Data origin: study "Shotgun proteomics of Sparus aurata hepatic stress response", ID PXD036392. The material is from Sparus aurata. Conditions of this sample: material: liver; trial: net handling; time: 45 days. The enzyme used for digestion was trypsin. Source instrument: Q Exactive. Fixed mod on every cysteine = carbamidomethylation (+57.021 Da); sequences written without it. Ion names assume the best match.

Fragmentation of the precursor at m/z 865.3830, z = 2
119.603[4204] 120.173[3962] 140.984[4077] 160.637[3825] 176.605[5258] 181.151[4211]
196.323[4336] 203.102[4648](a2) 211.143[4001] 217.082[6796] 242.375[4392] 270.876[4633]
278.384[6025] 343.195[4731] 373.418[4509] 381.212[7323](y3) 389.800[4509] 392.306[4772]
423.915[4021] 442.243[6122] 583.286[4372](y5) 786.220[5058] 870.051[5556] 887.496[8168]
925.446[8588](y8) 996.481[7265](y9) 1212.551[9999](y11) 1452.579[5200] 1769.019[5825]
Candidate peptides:
- ETADTDTADQVMASFK, very likely
Modifications: none; Elemental formula: C71H112N18O30S; Theoretical neutral mass: 1728.7512 Da; Precursor mass error: +0.1 ppm; Share of listed intensity explained: 27%; Protein match: Actinin, alpha 1 (ACTN1, A0A671YBY3); Location: 841-856; Measured neutral mass: 1728.751 Da